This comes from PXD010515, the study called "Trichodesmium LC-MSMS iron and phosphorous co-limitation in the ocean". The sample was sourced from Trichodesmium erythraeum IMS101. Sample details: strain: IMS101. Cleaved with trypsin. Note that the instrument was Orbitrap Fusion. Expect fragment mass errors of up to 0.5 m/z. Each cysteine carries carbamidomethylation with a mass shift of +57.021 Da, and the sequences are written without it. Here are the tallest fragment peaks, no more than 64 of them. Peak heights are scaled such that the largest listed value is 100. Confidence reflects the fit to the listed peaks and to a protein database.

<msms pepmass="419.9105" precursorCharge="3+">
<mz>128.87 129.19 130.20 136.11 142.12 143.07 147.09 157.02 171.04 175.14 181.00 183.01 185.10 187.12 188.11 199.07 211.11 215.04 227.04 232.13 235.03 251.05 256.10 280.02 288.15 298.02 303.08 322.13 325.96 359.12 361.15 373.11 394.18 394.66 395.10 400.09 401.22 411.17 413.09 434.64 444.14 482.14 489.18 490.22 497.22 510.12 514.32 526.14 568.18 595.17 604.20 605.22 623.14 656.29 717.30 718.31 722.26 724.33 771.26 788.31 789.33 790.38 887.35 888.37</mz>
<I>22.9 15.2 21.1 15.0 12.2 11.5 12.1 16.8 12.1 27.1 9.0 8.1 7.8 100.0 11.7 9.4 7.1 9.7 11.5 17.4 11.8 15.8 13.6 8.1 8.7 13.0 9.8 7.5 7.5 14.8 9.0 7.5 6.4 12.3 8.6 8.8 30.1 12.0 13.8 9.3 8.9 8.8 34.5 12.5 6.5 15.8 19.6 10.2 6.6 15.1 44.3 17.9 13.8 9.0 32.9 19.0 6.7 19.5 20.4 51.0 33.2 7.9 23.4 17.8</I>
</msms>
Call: TIGVVALDKEGR
Confidence: high, 99%
Could also be: n/a
Modified residues: none; Molecular formula: C54H96N16O18; Calculated mass: 1256.7089 Da; Error: +0.7 ppm; Backbone bonds with an ion: 9 of 11; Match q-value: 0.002; Organism: Trichodesmium erythraeum; Peptide ends: one end was not made by the enzyme
Peak assignments:
y1-H2O 157.02
y1 175.14
y3²⁺ 181.00
a2 187.12
b2 215.04
y2 232.13
y6²⁺ 359.12
y3 361.15
y7²⁺ 394.66
y8²⁺ 444.14
y4 489.18
y4 iso1 490.22
y5 604.20
y5 iso1 605.22
y6 717.30
y6 iso1 718.31
y7 788.31
y7 iso1 789.33
y8 887.35